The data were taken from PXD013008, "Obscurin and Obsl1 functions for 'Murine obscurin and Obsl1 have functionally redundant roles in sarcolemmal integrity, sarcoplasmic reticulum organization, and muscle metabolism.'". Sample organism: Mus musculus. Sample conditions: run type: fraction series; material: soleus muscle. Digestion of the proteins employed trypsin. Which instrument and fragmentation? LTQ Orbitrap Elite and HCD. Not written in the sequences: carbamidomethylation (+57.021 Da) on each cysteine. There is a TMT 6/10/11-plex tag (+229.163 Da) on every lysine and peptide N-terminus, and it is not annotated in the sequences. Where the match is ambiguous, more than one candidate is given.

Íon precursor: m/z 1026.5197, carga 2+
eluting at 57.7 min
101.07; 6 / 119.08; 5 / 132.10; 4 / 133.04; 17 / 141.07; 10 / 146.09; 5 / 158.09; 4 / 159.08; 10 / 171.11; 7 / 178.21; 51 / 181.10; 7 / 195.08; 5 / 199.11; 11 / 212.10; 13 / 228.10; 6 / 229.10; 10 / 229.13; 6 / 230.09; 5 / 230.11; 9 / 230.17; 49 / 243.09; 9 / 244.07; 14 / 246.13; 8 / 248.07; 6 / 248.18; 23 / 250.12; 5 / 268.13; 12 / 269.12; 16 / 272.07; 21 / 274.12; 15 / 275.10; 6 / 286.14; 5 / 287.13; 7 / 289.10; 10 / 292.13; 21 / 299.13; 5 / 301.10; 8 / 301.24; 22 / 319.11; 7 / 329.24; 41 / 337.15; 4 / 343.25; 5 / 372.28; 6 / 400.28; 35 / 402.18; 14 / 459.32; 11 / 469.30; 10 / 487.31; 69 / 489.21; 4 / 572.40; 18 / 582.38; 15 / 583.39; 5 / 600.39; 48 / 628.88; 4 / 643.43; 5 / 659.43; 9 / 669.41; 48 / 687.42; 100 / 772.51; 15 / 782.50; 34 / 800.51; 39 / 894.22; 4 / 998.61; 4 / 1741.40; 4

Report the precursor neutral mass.
2051.025 Da = 2 × (m/z − 1.00728).

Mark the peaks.
132.10	y1
292.13	y2
329.24	b1
400.28	b2
487.31	b3
600.39	b4
687.42	b5
800.51	b6
998.61	b8
274.12	y2-H2O
402.18	y3-H2O
469.30	b3-H2O
582.38	b4-H2O
669.41	b5-H2O
782.50	b6-H2O
301.24	a1
372.28	a2
459.32	a3
572.40	a4
659.43	a5
772.51	a6
141.07	internal-AS-H2O
159.08	internal-AS
171.11	internal-PT-CO
181.10	internal-PT-H2O
199.11	internal-PT
212.10	internal-TQ-H2O
230.11	internal-TQ
248.07	internal-SC
269.12	internal-GTQ-H2O
287.13	internal-GTQ
289.10	internal-QC
301.10	internal-SCA-H2O
319.11	internal-SCA
101.07	immonium Q
133.04	immonium C(cam)
230.17	whole tag

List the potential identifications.
1. VASISLPTSCASAGTQCL (prob. 0.99)

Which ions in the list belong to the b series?
b1, b2, b3, b4, b5, b6 and b8.

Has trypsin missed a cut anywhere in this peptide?
No.